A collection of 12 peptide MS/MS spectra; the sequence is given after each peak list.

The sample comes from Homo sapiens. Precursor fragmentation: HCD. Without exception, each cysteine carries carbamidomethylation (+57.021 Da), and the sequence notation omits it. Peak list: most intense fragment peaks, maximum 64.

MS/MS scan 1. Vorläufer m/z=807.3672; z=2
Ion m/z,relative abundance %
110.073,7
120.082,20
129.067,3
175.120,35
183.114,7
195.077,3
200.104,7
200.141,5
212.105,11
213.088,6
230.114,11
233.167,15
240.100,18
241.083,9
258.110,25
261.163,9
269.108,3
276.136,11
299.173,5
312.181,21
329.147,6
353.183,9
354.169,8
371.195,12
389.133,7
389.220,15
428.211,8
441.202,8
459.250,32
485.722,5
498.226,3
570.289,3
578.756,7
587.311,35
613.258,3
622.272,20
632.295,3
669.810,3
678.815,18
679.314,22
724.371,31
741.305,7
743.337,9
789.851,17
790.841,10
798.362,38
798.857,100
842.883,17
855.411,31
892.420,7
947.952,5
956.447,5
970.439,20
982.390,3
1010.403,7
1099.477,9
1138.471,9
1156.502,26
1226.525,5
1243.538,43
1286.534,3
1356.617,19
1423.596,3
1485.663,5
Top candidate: QELSGEDMHQFHR
Reliability: 99%
Modified residues: none | Molecular formula: C67H100N22O23S | Backbone bonds with an ion: 12 of 12 | Precursor neutral mass: 1612.720 Da
Fragment matches:
precursor-NH3²⁺: 798.857
y10: 1243.538
precursor-H2O²⁺: 798.362
y1: 175.120
y4: 587.311
y3: 459.250
y5: 724.371
y6: 855.411
y9: 1156.502
b2: 258.110
y11²⁺ isotope: 679.314
y2: 312.181
y7: 970.439
y10²⁺: 622.272
F immonium: 120.082
y11: 1356.617
y11²⁺: 678.815
b2-H2O: 240.100
b3: 371.195
internal QF: 276.136
a2: 230.114
y8: 1099.477
b2-NH3: 241.083
y12²⁺: 743.337
b3-H2O: 353.183
y6²⁺: 428.211
b4-NH3: 441.202
b3-NH3: 354.169
y9²⁺: 578.756
b9-NH3: 1010.403
H immonium: 110.073
internal SGED: 389.133
b7-H2O: 741.305
y12: 1485.663
y7²⁺: 485.722
y4-NH3: 570.289
y11-H2O²⁺: 669.810
internal MH: 269.108
b5-NH3: 498.226

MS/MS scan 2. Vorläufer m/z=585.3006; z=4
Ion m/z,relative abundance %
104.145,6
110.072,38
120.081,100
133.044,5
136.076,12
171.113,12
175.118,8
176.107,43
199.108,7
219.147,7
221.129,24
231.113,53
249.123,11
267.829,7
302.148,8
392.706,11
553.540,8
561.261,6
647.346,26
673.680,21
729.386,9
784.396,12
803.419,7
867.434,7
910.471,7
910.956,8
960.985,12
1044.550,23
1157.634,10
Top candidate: FTAPTSQFYHLFLHGNSLTR via the M+1 peak
Reliability: 90%
Modified residues: none | Molecular formula: C109H157N29O29 | Backbone bonds with an ion: 9 of 19 | Precursor neutral mass: 2337.173 Da (M+1 peak)
Fragment matches:
F immonium: 120.081
b2-H2O: 231.113
H immonium: 110.072
y6: 647.346
a2: 221.129
y9: 1044.550
y7: 784.396
internal PT-CO: 171.113
y16²⁺: 960.985
Y immonium: 136.076
y7²⁺: 392.706
b2: 249.123
y10: 1157.634
y12²⁺: 729.386
b3-H2O: 302.148
y1: 175.118
internal PT: 199.108
y15²⁺: 910.471
internal PTSQF: 561.261

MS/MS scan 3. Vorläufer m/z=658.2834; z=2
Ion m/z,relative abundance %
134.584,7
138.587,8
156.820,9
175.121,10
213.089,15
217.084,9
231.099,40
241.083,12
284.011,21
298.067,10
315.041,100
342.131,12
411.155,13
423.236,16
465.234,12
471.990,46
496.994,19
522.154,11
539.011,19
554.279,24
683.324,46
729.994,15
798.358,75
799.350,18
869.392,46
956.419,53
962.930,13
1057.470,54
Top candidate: Q[Deamidated]ETSADEMTFR
Reliability: 99%
Modified residues: deamidation on Q1 | Molecular formula: C53H82N14O23S | Backbone bonds with an ion: 8 of 10 | Precursor neutral mass: 1314.552 Da
Fragment matches:
y6: 798.358
y9: 1057.470
y8: 956.419
y5: 683.324
y7: 869.392
a2: 231.099
y4: 554.279
y3: 423.236
b3-H2O: 342.131
b2-H2O: 241.083
y1: 175.121

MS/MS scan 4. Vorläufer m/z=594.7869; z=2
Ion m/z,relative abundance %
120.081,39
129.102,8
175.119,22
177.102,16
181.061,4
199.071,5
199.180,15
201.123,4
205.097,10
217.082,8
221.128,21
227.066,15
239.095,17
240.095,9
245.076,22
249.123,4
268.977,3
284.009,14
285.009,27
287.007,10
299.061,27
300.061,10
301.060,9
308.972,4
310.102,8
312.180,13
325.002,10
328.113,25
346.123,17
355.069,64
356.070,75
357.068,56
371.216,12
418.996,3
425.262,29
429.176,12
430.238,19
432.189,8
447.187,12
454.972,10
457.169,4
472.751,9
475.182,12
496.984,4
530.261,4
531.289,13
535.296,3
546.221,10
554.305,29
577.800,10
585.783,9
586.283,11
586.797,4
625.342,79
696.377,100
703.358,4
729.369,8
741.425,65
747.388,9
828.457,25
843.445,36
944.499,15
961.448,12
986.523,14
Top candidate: EDTFAAELHR
Reliability: 99%
Modified residues: none | Molecular formula: C51H77N15O18 | Backbone bonds with an ion: 9 of 9 | Precursor neutral mass: 1187.559 Da
Fragment matches:
y6: 696.377
y5: 625.342
F immonium: 120.081
y7: 843.445
y4: 554.305
y3: 425.262
b3-H2O: 328.113
y1: 175.119
b2: 245.076
internal TF-CO: 221.128
b3: 346.123
y8: 944.499
b2-H2O: 227.066
y2: 312.180
b4-H2O: 475.182
precursor-H2O²⁺ isotope: 586.283
b5-H2O: 546.221
y8²⁺: 472.751
precursor-H2O²⁺: 585.783
a2: 217.082
internal TF: 249.123
y9²⁺: 530.261

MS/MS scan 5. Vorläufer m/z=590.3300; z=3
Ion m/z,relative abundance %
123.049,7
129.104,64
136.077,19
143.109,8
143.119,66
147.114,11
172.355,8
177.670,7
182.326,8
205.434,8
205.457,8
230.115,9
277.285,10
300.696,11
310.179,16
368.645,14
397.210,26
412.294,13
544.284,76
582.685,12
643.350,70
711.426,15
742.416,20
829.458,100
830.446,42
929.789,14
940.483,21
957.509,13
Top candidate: GIKINGQTQSVVFSYK
Reliability: 99%
Modified residues: none | Molecular formula: C80H129N21O24 | Backbone bonds with an ion: 10 of 15 | Precursor neutral mass: 1767.968 Da
Fragment matches:
y7: 829.458
y4: 544.284
y5: 643.350
a2: 143.119
y1-H2O: 129.104
y3: 397.210
y8-NH3: 940.483
y6: 742.416
Y immonium: 136.077
y2: 310.179
b7: 711.426
b4: 412.294
y8: 957.509
y1: 147.114
internal QT: 230.115

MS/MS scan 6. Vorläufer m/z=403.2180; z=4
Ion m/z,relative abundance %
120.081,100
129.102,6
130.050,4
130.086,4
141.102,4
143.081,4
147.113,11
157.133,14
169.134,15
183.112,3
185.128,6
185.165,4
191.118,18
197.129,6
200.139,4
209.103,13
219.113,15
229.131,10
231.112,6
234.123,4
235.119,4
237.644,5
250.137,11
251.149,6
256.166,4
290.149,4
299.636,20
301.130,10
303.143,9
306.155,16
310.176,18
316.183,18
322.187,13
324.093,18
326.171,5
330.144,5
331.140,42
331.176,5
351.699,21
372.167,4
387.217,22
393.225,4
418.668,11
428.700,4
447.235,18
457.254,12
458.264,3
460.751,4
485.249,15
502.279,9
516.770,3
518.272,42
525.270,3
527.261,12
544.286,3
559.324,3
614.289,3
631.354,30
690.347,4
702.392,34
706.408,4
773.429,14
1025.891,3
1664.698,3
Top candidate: NLHPVEFAALAHYK
Reliability: 99%
Modified residues: none | Molecular formula: C76H112N20O19 | Backbone bonds with an ion: 9 of 13 | Precursor neutral mass: 1608.843 Da
Fragment matches:
F immonium: 120.081
y4: 518.272
y6: 702.392
y5: 631.354
y7²⁺: 387.217
y6²⁺: 351.699
internal FA-CO: 191.118
y5²⁺: 316.183
y2: 310.176
y3: 447.235
internal PV-CO: 169.134
internal LAHY: 485.249
internal FA: 219.113
internal AL-CO: 157.133
y7: 773.429
internal LAH: 322.187
internal AH: 209.103
y1: 147.113
internal HY: 301.130
internal PV: 197.129
y1-H2O: 129.102
internal AL: 185.128
internal LH: 251.149
internal PVE: 326.171
y1-NH3: 130.086
internal HP: 235.119
y8²⁺: 460.751
internal AAL: 256.166
internal AA: 143.081
internal FAA: 290.149
a2: 200.139
internal ALAH: 393.225
internal AHY: 372.167
b6: 690.347
y9²⁺: 525.270
b5-NH3: 544.286

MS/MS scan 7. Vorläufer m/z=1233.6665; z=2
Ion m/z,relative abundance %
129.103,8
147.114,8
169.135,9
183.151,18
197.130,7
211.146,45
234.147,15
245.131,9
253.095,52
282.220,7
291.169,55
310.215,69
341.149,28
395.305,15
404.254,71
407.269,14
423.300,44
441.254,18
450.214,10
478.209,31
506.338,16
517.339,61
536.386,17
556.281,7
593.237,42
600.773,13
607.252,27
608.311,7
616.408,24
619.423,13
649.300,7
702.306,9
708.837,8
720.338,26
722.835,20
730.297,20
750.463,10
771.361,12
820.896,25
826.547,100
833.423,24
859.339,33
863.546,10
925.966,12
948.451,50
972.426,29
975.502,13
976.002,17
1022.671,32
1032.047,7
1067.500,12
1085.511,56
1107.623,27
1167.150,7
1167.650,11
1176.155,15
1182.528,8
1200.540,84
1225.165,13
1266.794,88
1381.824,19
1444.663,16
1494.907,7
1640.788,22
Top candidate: KDHPDHELIDPFPVPLVIIGSK
Reliability: 90%
Modified residues: none | Molecular formula: C115H180N28O32 | Backbone bonds with an ion: 11 of 21 | Precursor neutral mass: 2465.318 Da
Fragment matches:
y8: 826.547
y12: 1266.794
y4: 404.254
internal VPL: 310.215
y5: 517.339
y3: 291.169
internal PLVI: 423.300
y10: 1022.671
y6: 616.408
y13: 1381.824
internal PFPV: 441.254
internal PLVII: 536.386
internal PVPLV: 506.338
y2: 234.147
internal PVPL: 407.269
internal PVPLVI: 619.423
precursor-NH3²⁺: 1225.165
y1-H2O: 129.103
y1: 147.114
y14: 1494.907

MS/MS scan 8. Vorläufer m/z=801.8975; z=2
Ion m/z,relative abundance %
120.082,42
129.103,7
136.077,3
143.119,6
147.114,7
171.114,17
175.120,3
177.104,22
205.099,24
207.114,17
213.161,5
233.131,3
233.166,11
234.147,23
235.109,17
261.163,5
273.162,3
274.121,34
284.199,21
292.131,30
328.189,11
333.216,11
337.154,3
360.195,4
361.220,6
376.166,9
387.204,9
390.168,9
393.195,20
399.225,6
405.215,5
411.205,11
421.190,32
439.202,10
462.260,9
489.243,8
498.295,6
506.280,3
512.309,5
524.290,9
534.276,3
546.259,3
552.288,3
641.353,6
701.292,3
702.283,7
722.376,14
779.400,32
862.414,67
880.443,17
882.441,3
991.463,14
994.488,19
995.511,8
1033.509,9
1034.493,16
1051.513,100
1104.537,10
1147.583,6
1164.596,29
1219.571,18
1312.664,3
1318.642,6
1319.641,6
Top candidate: GFSFIGNTGPYEVSK
Reliability: 99%
Modified residues: none | Molecular formula: C74H107N17O23 | Backbone bonds with an ion: 12 of 14 | Precursor neutral mass: 1601.780 Da
Fragment matches:
y10: 1051.513
F immonium: 120.082
b3-H2O: 274.121
y7: 779.400
b4-H2O: 421.190
b3: 292.131
y11: 1164.596
b2: 205.099
y2: 234.147
a2: 177.104
y9: 994.488
internal FS: 235.109
internal IG: 171.114
internal FS-CO: 207.114
y8: 880.443
y10-NH3: 1034.493
y6: 722.376
internal FI-CO: 233.166
a4: 411.205
y3: 333.216
b4: 439.202
y4: 462.260
a5: 524.290
y10-H2O: 1033.509
internal PYE: 390.168
y1-H2O: 129.103
y1: 147.114
internal IG-CO: 143.119
internal SFIG: 405.215
internal FI: 261.163
b5: 552.288
Y immonium: 136.077
b5-H2O: 534.276

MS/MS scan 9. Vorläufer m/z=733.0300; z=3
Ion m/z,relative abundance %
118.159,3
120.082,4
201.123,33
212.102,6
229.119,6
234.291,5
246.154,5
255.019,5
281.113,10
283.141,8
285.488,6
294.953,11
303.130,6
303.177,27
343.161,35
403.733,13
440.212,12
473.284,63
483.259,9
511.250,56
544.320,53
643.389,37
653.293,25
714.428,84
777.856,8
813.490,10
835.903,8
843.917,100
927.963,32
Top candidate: DINPAPANM[Oxidation]EGGGGSVAVAGLGAR
Reliability: 90%
Modified residues: oxidation on M9 | Molecular formula: C90H149N29O33S | Backbone bonds with an ion: 11 of 23 | Precursor neutral mass: 2196.068 Da
Fragment matches:
y19²⁺: 843.917
y8: 714.428
y5: 473.284
b5: 511.250
y6: 544.320
y7: 643.389
b3: 343.161
a2: 201.123
y21²⁺: 927.963
y3: 303.177
b4: 440.212
y9: 813.490
a5: 483.259
internal NPA: 283.141
b2: 229.119
internal NP: 212.102
y2: 246.154

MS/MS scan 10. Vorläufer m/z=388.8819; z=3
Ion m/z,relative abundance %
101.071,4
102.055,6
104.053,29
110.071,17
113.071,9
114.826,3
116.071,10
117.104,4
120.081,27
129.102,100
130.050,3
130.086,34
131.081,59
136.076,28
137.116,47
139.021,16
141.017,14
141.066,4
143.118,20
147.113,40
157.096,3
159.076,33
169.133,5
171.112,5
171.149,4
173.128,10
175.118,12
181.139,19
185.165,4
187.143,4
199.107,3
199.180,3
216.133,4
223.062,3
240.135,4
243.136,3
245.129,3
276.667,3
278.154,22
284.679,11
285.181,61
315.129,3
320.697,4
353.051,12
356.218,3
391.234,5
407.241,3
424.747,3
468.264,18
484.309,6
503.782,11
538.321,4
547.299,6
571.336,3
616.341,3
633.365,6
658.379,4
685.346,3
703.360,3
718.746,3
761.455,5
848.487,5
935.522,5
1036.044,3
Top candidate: ASASSKELLMK
Reliability: 99%
Modified residues: none | Molecular formula: C49H89N13O17S | Backbone bonds with an ion: 9 of 10 | Precursor neutral mass: 1163.624 Da
Fragment matches:
y1-H2O: 129.102
a2: 131.081
y1: 147.113
y1-NH3: 130.086
b2: 159.076
M immonium: 104.053
y2: 278.154
y8²⁺: 468.264
y9²⁺: 503.782
E immonium: 102.055
y5: 633.365
y10²⁺: 547.299
internal KELL: 484.309
y6: 761.455
y8: 935.522
y7: 848.487
y3: 391.234
b2-H2O: 141.066
y5-NH3: 616.341
internal ELL: 356.218
y7²⁺: 424.747

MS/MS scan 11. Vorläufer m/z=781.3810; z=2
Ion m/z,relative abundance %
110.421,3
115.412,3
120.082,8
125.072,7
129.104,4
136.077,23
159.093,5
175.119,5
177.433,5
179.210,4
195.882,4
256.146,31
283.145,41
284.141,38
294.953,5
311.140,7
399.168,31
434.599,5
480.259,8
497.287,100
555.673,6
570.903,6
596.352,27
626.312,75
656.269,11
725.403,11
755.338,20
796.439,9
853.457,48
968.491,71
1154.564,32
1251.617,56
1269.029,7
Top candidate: YFPWDGAEVPPQR
Reliability: 99%
Modified residues: none | Molecular formula: C74H100N18O20 | Backbone bonds with an ion: 9 of 12 | Precursor neutral mass: 1560.747 Da
Fragment matches:
y4: 497.287
y11²⁺: 626.312
y9: 968.491
y11: 1251.617
y8: 853.457
a2: 283.145
internal PW: 284.141
y10: 1154.564
internal PW-CO: 256.146
internal PWD: 399.168
y5: 596.352
Y immonium: 136.077
internal PWDGAE: 656.269
y6: 725.403
y7: 796.439
F immonium: 120.082
y4-NH3: 480.259
b2: 311.140
W immonium: 159.093
y1: 175.119

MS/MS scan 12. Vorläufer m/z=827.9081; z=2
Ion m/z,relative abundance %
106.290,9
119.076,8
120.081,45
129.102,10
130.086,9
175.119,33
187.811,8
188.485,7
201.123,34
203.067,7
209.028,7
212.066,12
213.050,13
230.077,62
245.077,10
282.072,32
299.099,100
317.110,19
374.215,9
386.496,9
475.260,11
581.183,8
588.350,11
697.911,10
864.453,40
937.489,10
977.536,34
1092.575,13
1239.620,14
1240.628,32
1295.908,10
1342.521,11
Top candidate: DNSVFDIFELTGAAR
Reliability: 99%
Modified residues: none | Molecular formula: C73H111N19O25 | Backbone bonds with an ion: 10 of 14 | Precursor neutral mass: 1653.802 Da
Fragment matches:
b3-H2O: 299.099
b2: 230.077
F immonium: 120.081
y8: 864.453
y9: 977.536
y1: 175.119
b3: 317.110
y11: 1239.620
y10: 1092.575
b2-NH3: 213.050
b2-H2O: 212.066
y6: 588.350
y5: 475.260
y4: 374.215